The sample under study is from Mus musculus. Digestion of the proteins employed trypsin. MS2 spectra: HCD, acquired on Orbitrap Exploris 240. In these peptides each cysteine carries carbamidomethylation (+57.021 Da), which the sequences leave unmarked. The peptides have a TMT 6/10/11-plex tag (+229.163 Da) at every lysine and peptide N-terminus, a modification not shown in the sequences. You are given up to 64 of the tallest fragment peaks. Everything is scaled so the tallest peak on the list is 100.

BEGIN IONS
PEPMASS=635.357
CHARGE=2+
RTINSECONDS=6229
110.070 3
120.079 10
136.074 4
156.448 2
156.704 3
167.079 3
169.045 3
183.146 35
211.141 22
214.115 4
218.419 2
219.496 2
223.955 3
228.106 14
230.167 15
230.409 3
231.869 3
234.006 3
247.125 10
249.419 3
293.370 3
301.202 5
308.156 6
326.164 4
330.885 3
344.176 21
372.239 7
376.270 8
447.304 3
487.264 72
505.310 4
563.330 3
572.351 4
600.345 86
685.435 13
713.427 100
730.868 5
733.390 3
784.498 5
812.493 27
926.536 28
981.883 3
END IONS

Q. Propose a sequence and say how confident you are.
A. AADLLVNPLD (prob. 99%)

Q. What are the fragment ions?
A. 713.427 b5, 600.345 b4, 487.264 b3, 183.146 internal-PL-CO, 926.536 b7, 812.493 b6, 211.141 internal-PL, 344.176 y3, 230.167 whole tag, 685.435 a5, 247.125 y2, 372.239 b2, 784.498 a6, 301.202 b1, 572.351 a4, 326.164 y3-H2O, 214.115 internal-VN